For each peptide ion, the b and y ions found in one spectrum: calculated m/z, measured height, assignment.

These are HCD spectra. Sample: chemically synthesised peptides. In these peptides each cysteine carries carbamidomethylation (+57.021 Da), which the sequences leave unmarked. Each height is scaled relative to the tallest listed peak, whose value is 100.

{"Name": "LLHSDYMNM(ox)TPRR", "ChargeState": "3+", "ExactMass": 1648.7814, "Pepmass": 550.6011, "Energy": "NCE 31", "productMz": [175.119,214.640,227.175,265.164,338.682,364.234,451.266,461.223,487.724,542.755,566.293,600.268,643.784,676.356,712.314,729.357,768.856,1222.523], "intensity": [13,2,7,1,2,23,2,3,1,30,2,20,100,2,59,2,7,1], "assignment": ["y1","y3^2+","b2","y4^2+","y5^2+","b3","b4","y7^2+","b8^2+","y8^2+","b5","y9^2+","y10^2+","y5","y11^2+","b6","y12^2+","b10"]}

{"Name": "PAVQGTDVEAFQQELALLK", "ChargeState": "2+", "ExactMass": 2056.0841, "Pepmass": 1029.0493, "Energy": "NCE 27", "productMz": [147.113,169.097,260.197,268.166,373.281,396.224,444.318,453.246,554.293,557.402,669.320,686.445,768.389,814.503,897.431,942.562,968.468,1089.630,1160.667,1289.710,1388.778,1503.805,1604.853,1661.875], "intensity": [17,40,27,56,27,100,28,24,14,13,10,14,16,19,15,31,15,49,61,85,39,30,21,90], "assignment": ["y1","b2","y2","b3","y3","b4","y4","b5","b6","y5","b7","y6","b8","y7","b9","y8","b10","y9","y10","y11","y12","y13","y14","y15"]}

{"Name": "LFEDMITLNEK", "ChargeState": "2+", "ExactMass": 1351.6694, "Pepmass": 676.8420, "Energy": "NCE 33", "productMz": [147.113,261.160,390.198,390.202,503.282,604.330,717.414,848.455,963.482,963.486,1092.524,1239.593], "intensity": [100,79,30,30,29,53,34,26,38,38,50,24], "assignment": ["y1","b2","y3","b3","y4","y5","y6","y7","y8","b8","y9","y10"]}

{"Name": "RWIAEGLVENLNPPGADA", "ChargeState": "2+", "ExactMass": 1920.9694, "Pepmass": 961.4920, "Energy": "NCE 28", "productMz": [205.082,276.119,333.140,343.188,430.193,456.272,527.246,527.788,584.809,641.289,656.352,698.373,713.373,746.899,795.425,826.457,859.455,925.525,1054.568,1168.611,1266.632,1281.695,1395.738,1492.791], "intensity": [1,1,1,1,11,1,100,1,1,2,3,1,1,1,1,3,1,5,4,3,1,5,37,1], "assignment": ["y2","y3","y4","b2","y5","b3","y6","b9^2+","b10^2+","y7","b5","b12^2+","b6","b13^2+","b14^2+","b7","b16^2+","b8","b9","b10","y13","b11","b12","b13"]}

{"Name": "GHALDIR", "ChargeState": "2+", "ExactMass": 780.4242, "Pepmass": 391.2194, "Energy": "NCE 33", "productMz": [175.119,195.088,266.125,288.203,362.709,379.209,403.230,494.236,516.314,587.351,607.320], "intensity": [17,54,14,100,5,1,4,5,8,36,1], "assignment": ["y1","b2","b3","y2","y6^2+","b4","y3","b5","y4","y5","b6"]}

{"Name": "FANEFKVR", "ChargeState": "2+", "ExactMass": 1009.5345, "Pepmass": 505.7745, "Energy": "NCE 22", "productMz": [175.119,219.113,274.187,333.156,396.722,402.282,432.240,462.198,549.351,609.267,678.393,737.362,792.436,836.430,863.473], "intensity": [18,44,12,13,100,16,64,17,41,5,19,2,54,8,8], "assignment": ["y1","b2","y2","b3","y6^2+","y3","y7^2+","b4","y4","b5","y5","b6","y6","b7","y7"]}

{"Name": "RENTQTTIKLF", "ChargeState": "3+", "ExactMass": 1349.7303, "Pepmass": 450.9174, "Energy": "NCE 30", "productMz": [166.086,279.170,286.151,400.194,407.265,501.242,520.349,593.333,621.397,629.300,722.445], "intensity": [100,10,11,32,26,23,12,4,8,20,12], "assignment": ["y1","y2","b2","b3","y3","b4","y4","b10^2+","y5","b5","y6"]}

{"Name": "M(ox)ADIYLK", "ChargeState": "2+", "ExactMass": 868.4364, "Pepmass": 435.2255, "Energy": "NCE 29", "productMz": [147.113,219.080,260.197,334.107,423.260,447.191,536.344,610.254,651.371,722.408], "intensity": [100,21,49,17,51,12,30,6,51,39], "assignment": ["y1","b2","y2","b3","y3","b4","y4","b5","y5","y6"]}

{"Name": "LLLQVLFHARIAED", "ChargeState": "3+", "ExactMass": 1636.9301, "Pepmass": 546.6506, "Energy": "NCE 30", "productMz": [134.045,227.175,406.206,479.741,536.283,585.817,603.310,649.846,674.347,706.388,762.930,811.406,958.474,1071.558,1170.627], "intensity": [9,50,10,6,6,15,10,19,15,100,31,26,23,23,16], "assignment": ["y1","b2","y7^2+","y8^2+","y9^2+","y10^2+","y5","y11^2+","y6","y12^2+","y13^2+","y7","y8","y9","y10"]}

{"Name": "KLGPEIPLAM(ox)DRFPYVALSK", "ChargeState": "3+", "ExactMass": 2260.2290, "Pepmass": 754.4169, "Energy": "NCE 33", "productMz": [147.113,234.145,242.186,299.208,347.229,418.266,525.303,638.387,742.900,812.432,868.974,872.958,922.492,924.519,933.495,958.011,982.021,1010.532,1014.553,1067.074,1623.856], "intensity": [48,100,28,18,29,30,8,31,14,84,18,42,32,10,9,51,19,63,26,22,19], "assignment": ["y1","y2","b2","b3","y3","y4","b5","b6","b13^2+","y14^2+","y15^2+","b15^2+","b16^2+","y8","y16^2+","b17^2+","y17^2+","y18^2+","b18^2+","y19^2+","y14"]}

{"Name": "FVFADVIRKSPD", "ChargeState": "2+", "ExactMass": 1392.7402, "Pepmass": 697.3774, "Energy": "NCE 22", "productMz": [231.098,247.144,318.130,394.213,446.225,465.250,465.256,500.775,574.309,580.277,582.332,602.326,623.843,630.859,715.410,814.478,929.505,948.530,1000.542,1076.625,1147.611,1163.657], "intensity": [48,28,18,12,6,5,5,6,100,10,43,7,16,5,14,15,20,9,21,23,34,44], "assignment": ["y2","b2","y3","b3","y4","b4","y8^2+","y9^2+","y10^2+","b5","b10^2+","y5","y11^2+","b11^2+","y6","y7","y8","b8","y9","b9","y10","b10"]}

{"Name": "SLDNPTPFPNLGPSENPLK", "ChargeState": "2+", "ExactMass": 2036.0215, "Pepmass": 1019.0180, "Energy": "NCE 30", "productMz": [147.113,201.123,316.150,357.250,430.193,471.293,527.246,583.314,628.294,705.375,784.420,804.425,841.441,872.415,954.525,1068.568,1165.621,1196.595,1253.616,1312.690,1409.742,1510.790,1607.843], "intensity": [7,16,12,17,16,7,6,20,15,21,20,22,36,7,11,7,82,4,13,10,100,8,14], "assignment": ["y1","b2","b3","y3","b4","y4","b5","y11^2+","b6","y13^2+","y7","y15^2+","y8","b8","y9","y10","y11","b11","b12","y12","y13","y14","y15"]}

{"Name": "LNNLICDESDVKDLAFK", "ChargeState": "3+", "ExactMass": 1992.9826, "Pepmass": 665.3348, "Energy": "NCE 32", "productMz": [147.113,183.113,228.134,294.181,342.177,361.216,365.218,410.750,455.261,468.263,478.302,511.779,568.345,576.301,593.329,633.814,713.830,721.424,758.851,770.372,820.493,826.914,883.935,924.446,935.520,940.957,1022.552,1151.594,1266.621,1273.573,1426.652,1516.695,1539.736], "intensity": [25,30,100,31,73,2,17,9,16,2,21,6,2,11,16,10,70,16,1,40,10,8,7,1,7,3,14,8,15,1,16,1,4], "assignment": ["y1","y3^2+","b2","y2","b3","y6^2+","y3","y7^2+","b4","y8^2+","y4","y9^2+","b5","y10^2+","y5","y11^2+","y12^2+","y6","b13^2+","y13^2+","y7","y14^2+","y15^2+","b16^2+","y8","y16^2+","y9","y10","y11","b11","y12","b13","y13"]}

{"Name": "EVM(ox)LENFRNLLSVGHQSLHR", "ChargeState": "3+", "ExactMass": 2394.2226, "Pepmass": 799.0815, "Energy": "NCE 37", "productMz": [175.119,229.118,376.154,389.209,417.720,512.294,640.353,777.411,834.433,889.482,933.501,954.003,1010.545,1020.533,1084.063,1133.597,1133.617], "intensity": [96,32,32,34,17,35,63,34,100,26,28,46,59,72,17,27,27], "assignment": ["y1","b2","b3","y6^2+","y7^2+","y4","y5","y6","y7","y15^2+","y8","y16^2+","y17^2+","y9","y18^2+","y19^2+","y10"]}